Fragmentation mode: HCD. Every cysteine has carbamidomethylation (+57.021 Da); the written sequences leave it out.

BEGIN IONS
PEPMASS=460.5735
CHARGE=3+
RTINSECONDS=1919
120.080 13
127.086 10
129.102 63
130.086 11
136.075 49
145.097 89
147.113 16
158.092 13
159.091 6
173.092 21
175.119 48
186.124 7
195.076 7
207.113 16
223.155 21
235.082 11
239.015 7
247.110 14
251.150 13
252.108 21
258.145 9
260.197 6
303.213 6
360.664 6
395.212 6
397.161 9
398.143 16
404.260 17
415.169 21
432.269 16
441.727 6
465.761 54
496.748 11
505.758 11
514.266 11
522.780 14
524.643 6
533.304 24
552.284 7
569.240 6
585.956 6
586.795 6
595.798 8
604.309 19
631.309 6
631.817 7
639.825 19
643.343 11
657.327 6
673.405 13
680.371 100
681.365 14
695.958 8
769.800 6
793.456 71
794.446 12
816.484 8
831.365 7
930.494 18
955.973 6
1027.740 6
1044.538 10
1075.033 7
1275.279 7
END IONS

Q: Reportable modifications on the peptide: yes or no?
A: No, nothing to report.

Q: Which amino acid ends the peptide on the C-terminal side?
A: That is arginine (R).

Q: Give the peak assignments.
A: y(1) +R at 175.119, y(2) +K at 303.213, y(3) +T at 404.260, y(4) +E at 533.304, y(5) +F at 680.371, y(6) +L at 793.456, y(7)++ +H at 465.761, y(8)++ +N at 522.780, y(9)++ +Y at 604.309, y(10)++ +A at 639.825, b(2) +TA at 173.092, y(1)-NH3 at 158.092, y(8)-NH3++ at 514.266, y(9)-NH3++ at 595.798, b(5)-H2O at 569.240, a(2) at 145.097, internal HL-CO at 223.155, internal HL at 251.150, internal NH at 252.108, internal YNH at 415.169, Imm-F at 120.080, Imm-Y at 136.075

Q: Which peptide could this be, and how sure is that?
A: TAYNHLFETKR
Estimated confidence: 99%

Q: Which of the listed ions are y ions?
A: y1, y2, y3, y4, y5, y6, y7, y8, y9 and y10.

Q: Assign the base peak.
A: The signal at m/z 680.371 corresponds to y(5), namely the last 5 residues (FETKR), charge 1+.